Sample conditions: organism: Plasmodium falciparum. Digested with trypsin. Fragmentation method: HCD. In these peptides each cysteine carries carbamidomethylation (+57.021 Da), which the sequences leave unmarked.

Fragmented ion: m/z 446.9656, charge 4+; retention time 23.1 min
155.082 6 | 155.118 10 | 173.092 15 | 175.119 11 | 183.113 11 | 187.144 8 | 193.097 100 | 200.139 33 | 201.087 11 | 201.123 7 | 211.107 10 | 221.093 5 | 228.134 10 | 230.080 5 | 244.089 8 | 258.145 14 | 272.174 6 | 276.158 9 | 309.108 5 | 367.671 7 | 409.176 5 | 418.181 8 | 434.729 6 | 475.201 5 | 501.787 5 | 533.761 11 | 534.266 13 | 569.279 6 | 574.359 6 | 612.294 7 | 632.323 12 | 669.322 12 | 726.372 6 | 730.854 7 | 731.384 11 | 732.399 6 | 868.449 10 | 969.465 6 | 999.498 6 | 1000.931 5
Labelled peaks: a2 (193.097); internal-NL-CO (200.139); y2-H2O (258.145); y5 (632.323); y11^2+ (669.322); y6 (731.384); y7 (868.449); internal-NL (228.134); y2 (276.158); y10^2+ (612.294); y7^2+ (434.729); y8 (999.498); b2 (221.093)
Possible identities: {"GYNLNSHMHVENIEK": 0.99}
Molecular formula: C76H117N23O25S | Calculated monoisotopic mass: 1783.8312 Da | Error: +1.2 ppm | Explained intensity: 53% | Neutral mass: 1783.833 Da